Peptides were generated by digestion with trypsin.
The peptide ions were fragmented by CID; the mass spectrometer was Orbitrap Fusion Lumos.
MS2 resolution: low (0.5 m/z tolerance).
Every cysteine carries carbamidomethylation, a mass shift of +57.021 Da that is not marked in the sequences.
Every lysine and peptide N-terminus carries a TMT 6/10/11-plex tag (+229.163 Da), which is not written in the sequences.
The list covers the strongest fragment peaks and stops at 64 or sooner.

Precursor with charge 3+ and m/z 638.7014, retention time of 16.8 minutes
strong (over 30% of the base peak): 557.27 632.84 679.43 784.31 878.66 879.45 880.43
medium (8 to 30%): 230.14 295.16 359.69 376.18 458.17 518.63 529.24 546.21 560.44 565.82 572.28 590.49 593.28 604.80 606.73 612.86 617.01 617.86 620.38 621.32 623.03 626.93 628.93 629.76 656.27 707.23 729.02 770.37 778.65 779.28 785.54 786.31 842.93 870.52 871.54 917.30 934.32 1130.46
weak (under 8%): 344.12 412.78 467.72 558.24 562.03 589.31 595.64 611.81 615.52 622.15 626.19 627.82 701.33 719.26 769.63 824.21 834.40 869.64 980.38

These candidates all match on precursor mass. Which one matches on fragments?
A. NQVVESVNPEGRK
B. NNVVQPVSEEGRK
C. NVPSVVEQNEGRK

The answer is B. Compare the matched b and y ions: 9 for A, 18 for B and 8 for C.

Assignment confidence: confident
Peaks accounted for: 295.16 [y3++] | 344.12 [b1] | 359.69 [y4++] | 376.18 [y1] | 458.17 [b2] | 467.72 [y6++] | 529.24 [a3] | 557.27 [b3] | 558.24 [b3 iso1] | 565.82 [y8++] | 572.28 [y3-NH3] | 589.31 [y3] | 629.76 [y9++] | 632.84 [precursor-H2O+++] | 656.27 [b4] | 679.43 [y10++] | 701.33 [y4-NH3] | 729.02 [y11++] | 770.37 [b12++] | 784.31 [b5] | 934.32 [y6] | 980.38 [b7] | 1130.46 [y8]